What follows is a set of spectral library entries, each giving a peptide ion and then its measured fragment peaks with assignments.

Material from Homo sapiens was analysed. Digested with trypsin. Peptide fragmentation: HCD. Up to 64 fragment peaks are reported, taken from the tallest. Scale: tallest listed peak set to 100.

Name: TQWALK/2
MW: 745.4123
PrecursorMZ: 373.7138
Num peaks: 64
119.082 63
120.081 11
129.103 51 y1-H2O
130.066 13
130.087 37 y1-NH3
136.076 4
145.098 3
147.113 59 y1
157.134 5
158.097 6
159.092 10 immonium W
169.061 3
169.134 6
175.119 13
178.050 12
195.077 43
199.181 38
202.119 4 a2
212.103 16 b2-H2O
227.176 11
230.114 38 b2
230.131 9 WA-CO internal
241.098 6
242.187 16 y2-H2O
243.170 3 y2-NH3
255.146 7
256.153 5
258.124 71 WA internal
260.197 69 y2
270.124 5
272.172 4
285.010 8
287.008 12
297.135 4
298.119 8
310.120 4
314.185 9
326.189 4
329.193 8
331.235 39 y3
334.674 22
338.115 6
341.161 4
355.071 7
355.199 20
357.069 7
368.172 7
369.156 18
371.209 17 WAL internal
381.156 4
386.185 8 QWA internal
409.152 10
416.193 5 b3
472.291 8
473.292 10
481.255 4
487.234 4 b4
500.287 4 y4-NH3
502.282 7
517.315 100 y4
572.361 10
627.363 7
628.347 39 y5-NH3
645.375 8 y5
Estimated probability: 0.99

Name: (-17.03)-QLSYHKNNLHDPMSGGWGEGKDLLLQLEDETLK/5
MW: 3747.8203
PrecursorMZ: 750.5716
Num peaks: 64
129.102 3 y1-H2O
130.065 5
130.086 3 y1-NH3
132.081 3
147.113 7 y1
159.092 22 immonium W
187.087 3
197.128 5 a2
201.123 5 LS internal
215.139 3 TL internal
225.124 6 b2
227.175 3 LL internal
229.119 5 DL internal
242.150 21 LQ internal
243.133 3 LE internal
260.198 3 y2
342.202 5 DLL internal
361.245 8 y3
424.227 7 y7++
479.249 15 y8-H2O++
490.287 14 y4
527.319 6
544.797 3 y9++
605.315 46 y5
609.807 5 b10++
640.398 3
640.968 3
667.318 17 b11++
713.383 15
716.342 12 y6-H2O
734.226 3
734.357 90 y6
768.465 7
782.366 5
808.446 6
812.386 5
812.700 5
826.466 6
847.440 100 y7
850.056 13 b23+++
850.400 17
873.420 3
881.903 20 b16++
882.072 3
883.081 4
887.758 25 b24+++
900.983 6 y16++
901.483 8 y16++ 13C
916.795 5
925.452 7 b25+++
925.785 14 b25+++ 13C
954.521 3
957.493 7 y8-H2O
958.479 24 y8-NH3
962.463 6
968.135 10 b26+++
974.947 15 b17++
975.490 30 y8
1003.958 6
1067.968 5 b19++
1068.465 10 b19++ 13C
1088.579 8 y9
1333.641 5 b11
1334.633 5 b11 13C
Estimated probability: 0.99

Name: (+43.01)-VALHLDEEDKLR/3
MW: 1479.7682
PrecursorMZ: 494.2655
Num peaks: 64
102.056 30 immonium E
110.072 100 immonium H
112.087 12 immonium R-NH3
115.087 96 a1
120.081 49
129.103 80
130.087 19
136.076 11
143.082 50 b1
143.118 24
147.113 26
157.134 22
169.098 13
171.114 16
175.119 52 y1
183.150 28
185.166 12
186.124 14 a2
187.108 15
201.124 29
211.145 16
214.119 24 b2
215.140 11
223.156 31
229.119 12
233.165 12
235.107 17
251.151 50
258.145 16
263.104 12
266.166 11 y4++
282.182 24
288.203 21 y2
304.161 12
322.187 39 ALH internal
339.141 11
385.533 23 y9+++
386.203 22 y6-H2O++
416.299 29 y3
452.225 15
496.251 59
509.267 14 y8++
531.328 19 y4
539.284 13
541.308 12
556.311 25
577.795 69 y9++
581.338 13
590.279 16
591.279 23
598.332 53
609.340 18
634.337 11 y10++
660.371 14 y5
669.395 43
669.857 19 y11++
670.378 22
674.383 11
697.401 34
782.480 15
789.412 18 y6
904.439 51 y7
1005.488 23
1017.524 50 y8
Estimated probability: 0.99

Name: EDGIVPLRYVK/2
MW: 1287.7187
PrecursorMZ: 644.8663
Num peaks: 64
101.071 3
102.055 4 a1
120.081 6
129.102 12 y1-H2O
130.087 8 y1-NH3
136.076 5 immonium Y
143.118 8 GI-CO internal
147.113 18 y1
171.113 5 GI internal
183.113 4
185.165 3
199.072 4
199.109 4
200.139 15
201.124 3
217.082 4 a2
227.067 11 b2-H2O
227.102 4
228.135 6
229.119 3
233.165 4
244.164 3
245.077 4 b2
246.181 3 y2
256.093 5
258.145 4
261.160 3
270.182 3 GIV internal
284.089 7 b3-H2O
286.140 7 DGI internal
302.099 27 b3
351.167 11
367.246 3 PLR internal
369.177 28
387.188 18 a4
388.246 7 y6++
397.172 12 b4-H2O
415.183 20 b4
437.780 5 y7++
486.254 4 a5
514.251 4 b5
522.835 8 y9++
523.334 8 y9++ 13C
530.771 12
601.378 3
629.378 5 PLRYV internal
635.862 9 precursor-H2O++
647.387 9
678.340 5
731.414 5
757.471 4
758.462 5 y6-NH3
775.483 100 y6
834.435 7
874.551 37 y7
915.538 4
963.482 4
1043.534 3
1044.683 5
1045.674 4
1060.539 10
1062.530 3
1142.628 5 b10
1143.615 3
Estimated probability: 0.99

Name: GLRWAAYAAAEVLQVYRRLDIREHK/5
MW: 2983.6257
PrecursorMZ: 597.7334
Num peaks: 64
115.087 5 AA-CO internal
129.102 5 y1-H2O
130.065 6
136.076 53 immonium Y
143.082 6 AA internal
207.113 11 y3++
235.107 7 AY internal
278.671 7
314.190 10
327.213 4 b3
328.187 6 b6++
332.698 14 y5-H2O++
341.703 28 y5++
387.207 4
395.721 17
409.718 8 b7++
431.240 8
445.237 10 b8++
480.755 5 b9++
513.292 4 b4
536.294 4 IREH internal
554.306 6
556.337 4 a5
576.000 4 y13+++
584.330 15 b5
609.023 12 y14+++
627.370 9 a6
633.017 8
646.034 6
646.368 8
652.037 33 y15+++
655.367 69 b6
656.695 11
669.713 10
672.374 6
675.716 65 y16+++
680.374 8
680.711 13
682.397 12 y5
693.391 15 y10++
699.395 100 y17+++
703.386 4
707.894 7
710.638 6
710.890 4
714.886 7
715.139 13
715.389 10
717.071 13
717.403 18
723.073 75 y18+++
726.405 11
734.730 3
743.411 5
768.418 44 b20+++
771.421 4
771.758 6
777.430 27 y19+++
790.436 5 a7
797.435 3
801.107 6 y20+++
818.430 36 b7
889.466 17 b8
960.506 5 b9
Estimated probability: 0.99